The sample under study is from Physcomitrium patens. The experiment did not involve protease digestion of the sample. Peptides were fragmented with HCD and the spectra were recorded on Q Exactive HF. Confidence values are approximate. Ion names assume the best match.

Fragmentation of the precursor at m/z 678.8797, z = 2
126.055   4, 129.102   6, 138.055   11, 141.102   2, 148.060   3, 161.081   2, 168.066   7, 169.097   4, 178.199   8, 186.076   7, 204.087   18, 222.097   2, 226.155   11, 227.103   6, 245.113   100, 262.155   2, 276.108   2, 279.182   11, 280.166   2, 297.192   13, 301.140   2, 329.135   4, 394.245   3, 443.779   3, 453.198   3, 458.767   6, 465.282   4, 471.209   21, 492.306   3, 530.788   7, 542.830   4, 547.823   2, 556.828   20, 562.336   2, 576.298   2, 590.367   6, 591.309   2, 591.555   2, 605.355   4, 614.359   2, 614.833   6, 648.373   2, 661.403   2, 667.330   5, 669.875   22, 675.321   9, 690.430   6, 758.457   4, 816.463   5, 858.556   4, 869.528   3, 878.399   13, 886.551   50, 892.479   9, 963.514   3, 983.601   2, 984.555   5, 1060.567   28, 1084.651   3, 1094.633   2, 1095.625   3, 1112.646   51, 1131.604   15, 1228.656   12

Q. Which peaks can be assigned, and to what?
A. {"y1": 148.060, "y2": 245.113, "y4": 471.209, "y6": 667.330, "y8": 892.479, "y9": 963.514, "y10": 1060.567, "y10^2": 530.788, "y11": 1131.604, "y12": 1228.656, "y12^2": 614.833, "b2": 226.155, "b3": 297.192, "b4": 394.245, "b5": 465.282, "b6": 562.336, "b7": 690.430, "b9": 886.551, "b9^2": 443.779, "b10": 983.601, "b10^2": 492.306, "b11": 1112.646, "b11^2": 556.828, "b12^2": 605.355, "y2-H2O": 227.103, "y4-H2O": 453.198, "b3-H2O": 279.182, "b3-NH3": 280.166, "b9-NH3": 869.528, "b11-H2O": 1094.633, "b11-NH3": 1095.625, "b11-H2O^2": 547.823, "a9": 858.556, "a11": 1084.651, "p-H2O^2": 669.875, "internal PA-CO": 141.102, "internal PA": 169.097, "internal PAPKPV": 590.367, "internal PKPVPE": 648.373}

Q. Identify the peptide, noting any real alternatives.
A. KPAPAPKPVPEPE (99%)

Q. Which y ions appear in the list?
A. y1, y2, y4, y6, y8, y9, y10, y11 and y12.

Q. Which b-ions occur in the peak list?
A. b2, b3, b4, b5, b6, b7, b9, b10, b11 and b12.

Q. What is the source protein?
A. EF1Bgamma class glutathione S-transferase (EF1Bgamma4, A9T682), residues 242 to 254.